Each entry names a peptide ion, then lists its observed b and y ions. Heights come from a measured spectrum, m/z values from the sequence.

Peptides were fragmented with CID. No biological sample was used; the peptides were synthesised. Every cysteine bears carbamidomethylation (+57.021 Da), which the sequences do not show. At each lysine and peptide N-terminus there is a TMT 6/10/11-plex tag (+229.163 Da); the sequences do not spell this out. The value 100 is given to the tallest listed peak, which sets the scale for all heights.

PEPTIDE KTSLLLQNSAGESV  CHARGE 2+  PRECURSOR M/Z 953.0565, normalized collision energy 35
549.251:1 "y_6"
587.428:7 "b_1"
621.913:19 "b_7²⁺"
663.294:3 "y_7"
678.934:22 "b_8²⁺"
688.476:3 "b_2"
722.450:31 "b_9²⁺"
757.969:29 "b_10²⁺"
775.508:4 "b_3"
786.480:34 "b_11²⁺"
791.353:3 "y_8"
851.001:100 "b_12²⁺"
888.592:15 "b_4"
894.517:49 "b_13²⁺"
904.437:6 "y_9"
1001.676:22 "b_5"
1114.760:23 "b_6"
1242.819:15 "b_7"
1356.861:7 "b_8"
1443.894:2 "b_9"

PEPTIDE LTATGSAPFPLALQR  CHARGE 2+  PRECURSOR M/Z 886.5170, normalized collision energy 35
303.178:2 "y_2"
343.254:20 "b_1"
416.262:6 "y_3"
444.302:19 "b_2"
471.282:4 "y_8²⁺"
487.299:10 "y_4"
515.339:21 "b_3"
600.383:2 "y_5"
616.387:20 "b_4"
629.351:3 "y_12²⁺"
673.408:15 "b_5"
697.436:27 "y_6"
760.440:37 "b_6"
831.477:62 "b_7"
844.504:5 "y_7"
928.530:4 "b_8"
941.557:100 "y_8"
1012.594:31 "y_9"
1075.599:37 "b_9"
1099.626:22 "y_10"
1156.647:58 "y_11"
1257.695:49 "y_12"
1285.735:9 "b_11"
1328.732:34 "y_13"
1356.772:9 "b_12"
1429.780:65 "y_14"
1469.857:5 "b_13"
1597.915:9 "b_14"

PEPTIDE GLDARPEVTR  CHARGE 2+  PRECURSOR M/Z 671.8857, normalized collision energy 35
276.167:1 "y_2"
287.192:1 "b_1"
375.235:11 "y_3"
400.276:4 "b_2"
414.738:15 "y_7²⁺"
472.251:2 "y_8²⁺"
484.772:3 "b_7²⁺"
515.303:100 "b_3"
534.306:2 "b_8²⁺"
584.830:8 "b_9²⁺"
586.340:4 "b_4"
601.330:17 "y_5"
742.441:9 "b_5"
757.432:1 "y_6"
828.469:59 "y_7"
943.496:2 "y_8"
968.536:12 "b_7"
1067.605:1 "b_8"
1168.652:7 "b_9"

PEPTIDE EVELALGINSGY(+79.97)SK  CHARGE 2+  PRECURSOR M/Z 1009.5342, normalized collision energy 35
359.213:14 "b_1"
376.276:25 "y_1"
458.281:16 "b_2"
463.308:10 "y_2"
539.263:34 "y_7²⁺"
587.324:55 "b_3"
659.834:6 "y_10²⁺"
700.408:53 "b_4"
706.337:7 "y_3"
716.376:4 "y_11²⁺"
763.359:19 "y_4"
771.445:90 "b_5"
780.897:1 "y_12²⁺"
830.431:4 "y_13²⁺"
850.391:39 "y_5"
884.529:100 "b_6"
941.551:49 "b_7"
964.434:75 "y_6"
1054.635:56 "b_8"
1077.518:23 "y_7"
1134.539:90 "y_8"
1168.677:31 "b_9"
1247.623:55 "y_9"
1255.710:8 "b_10"
1312.731:4 "b_11"
1318.661:37 "y_10"
1431.745:27 "y_11"
1555.761:3 "b_12"
1560.787:4 "y_12"
1642.793:8 "b_13"
1659.856:6 "y_13"

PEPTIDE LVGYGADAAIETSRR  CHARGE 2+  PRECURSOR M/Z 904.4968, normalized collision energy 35
343.254:60 "b_1"
442.323:64 "b_2"
452.254:8 "y_8²⁺"
499.344:48 "b_3"
519.300:24 "y_4"
648.342:8 "y_5"
662.407:48 "b_4"
683.839:12 "y_13²⁺"
719.429:40 "b_5"
733.373:12 "y_14²⁺"
761.426:4 "y_6"
790.466:48 "b_6"
817.441:100 "b_14²⁺"
832.464:8 "y_7"
905.493:12 "b_7"
976.530:20 "b_8"
1018.528:8 "y_9"
1047.567:28 "b_9"
1146.586:12 "y_11"
1160.651:28 "b_10"
1289.694:64 "b_11"
1309.650:12 "y_12"
1366.671:16 "y_13"
1390.742:8 "b_12"
1465.739:4 "y_14"
1477.774:8 "b_13"
1633.875:88 "b_14"

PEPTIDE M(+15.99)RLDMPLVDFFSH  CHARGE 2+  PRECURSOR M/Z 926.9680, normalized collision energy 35
377.206:1 "b_1"
390.177:6 "y_3"
533.307:4 "b_2"
537.246:59 "y_4"
551.801:2 "b_7²⁺"
601.335:6 "b_8²⁺"
646.391:5 "b_3"
652.273:32 "y_5"
658.849:77 "b_9²⁺"
660.818:1 "y_11²⁺"
732.383:41 "b_10²⁺"
738.869:2 "y_12²⁺"
751.341:10 "y_6"
761.418:86 "b_4"
805.917:44 "b_11²⁺"
849.433:80 "b_12²⁺"
864.425:10 "y_7"
892.458:27 "b_5"
961.478:37 "y_8"
1092.518:100 "y_9"
1102.595:10 "b_7"
1201.663:30 "b_8"
1207.545:5 "y_10"
1316.690:62 "b_9"
1320.629:5 "y_11"
1463.759:12 "b_10"
1476.730:2 "y_12"
1610.827:25 "b_11"
1697.859:16 "b_12"

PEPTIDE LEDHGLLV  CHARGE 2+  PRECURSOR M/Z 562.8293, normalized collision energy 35
231.170:2 "y_2"
362.695:4 "b_4²⁺"
391.206:39 "b_5²⁺"
447.748:100 "b_6²⁺"
472.297:2 "b_2"
504.290:98 "b_7²⁺"
538.335:1 "y_5"
587.324:3 "b_3"
653.362:1 "y_6"
724.383:6 "b_4"
781.404:3 "b_5"
782.404:1 "y_7"
894.488:5 "b_6"

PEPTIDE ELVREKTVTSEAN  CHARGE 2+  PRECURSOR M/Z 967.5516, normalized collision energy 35
359.213:4 "b_1"
472.297:4 "b_2"
571.365:5 "b_3"
607.387:7 "b_6²⁺"
657.911:9 "b_7²⁺"
707.445:22 "b_8²⁺"
727.466:6 "b_4"
757.969:19 "b_9²⁺"
788.449:13 "y_12²⁺"
801.485:12 "b_10²⁺"
856.509:21 "b_5"
866.006:85 "b_11²⁺"
901.525:100 "b_12²⁺"
1078.594:7 "y_8"
1207.637:3 "y_9"
1213.767:3 "b_6"
1314.815:1 "b_7"
1363.738:2 "y_10"
1413.883:4 "b_8"
1514.931:1 "b_9"
1575.890:2 "y_12"

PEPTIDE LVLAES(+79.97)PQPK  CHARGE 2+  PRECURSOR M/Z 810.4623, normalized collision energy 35
343.254:8 "b_1"
376.276:16 "y_1"
442.323:16 "b_2"
473.328:68 "y_2"
555.407:17 "b_3"
601.387:1 "y_3"
626.444:11 "b_4"
639.339:2 "y_9²⁺"
698.440:100 "y_4"
755.486:24 "b_5"
865.438:4 "y_5"
922.485:3 "b_6"
994.481:5 "y_6"
1019.538:1 "b_7"
1065.518:6 "y_7"
1147.596:23 "b_8"
1178.602:5 "y_8"
1244.649:4 "b_9"
1277.670:5 "y_9"